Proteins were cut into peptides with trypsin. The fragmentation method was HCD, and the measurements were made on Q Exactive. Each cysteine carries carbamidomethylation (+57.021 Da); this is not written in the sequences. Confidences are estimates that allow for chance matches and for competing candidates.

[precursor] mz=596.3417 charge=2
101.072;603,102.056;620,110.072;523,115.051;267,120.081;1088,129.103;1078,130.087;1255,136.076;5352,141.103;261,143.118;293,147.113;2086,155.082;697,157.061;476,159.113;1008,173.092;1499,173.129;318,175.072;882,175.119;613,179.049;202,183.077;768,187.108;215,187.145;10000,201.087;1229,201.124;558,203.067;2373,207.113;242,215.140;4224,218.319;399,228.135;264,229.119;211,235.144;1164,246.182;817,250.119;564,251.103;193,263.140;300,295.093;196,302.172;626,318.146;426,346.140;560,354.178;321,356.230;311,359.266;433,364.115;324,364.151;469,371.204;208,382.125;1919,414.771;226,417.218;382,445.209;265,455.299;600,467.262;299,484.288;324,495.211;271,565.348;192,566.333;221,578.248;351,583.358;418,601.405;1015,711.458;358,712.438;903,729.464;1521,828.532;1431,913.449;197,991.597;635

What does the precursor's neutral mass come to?
Multiplying (m/z − 1.00728) by 2 gives a neutral mass of 1190.669 Da.

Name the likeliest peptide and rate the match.
EAYVQK[+114.0429]LVK (0.99)

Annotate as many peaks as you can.
147.113 (y1); 246.182 (y2); 359.266 (y3); 601.405 (y4); 729.464 (y5); 828.532 (y6); 414.771 (y6++); 991.597 (y7); 201.087 (b2); 364.151 (b3); 129.103 (y1-H2O); 130.087 (y1-NH3); 712.438 (y5-NH3); 183.077 (b2-H2O); 346.140 (b3-H2O); 445.209 (b4-H2O); 102.056 (a1); 173.092 (a2); 455.299 (int. K[+114.0429]LV); 484.288 (int. QK[+114.0429]L); 583.358 (int. VQK[+114.0429]L); 101.072 (immonium Q); 136.076 (immonium Y)

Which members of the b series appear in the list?
b2 and b3.

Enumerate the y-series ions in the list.
y1, y2, y3, y4, y5, y6 and y7.

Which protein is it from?
Terminal nucleotidyltransferase 5B (TENT5B, Q96A09), residues 171 to 179; the same sequence is also encoded elsewhere (other genes: 1).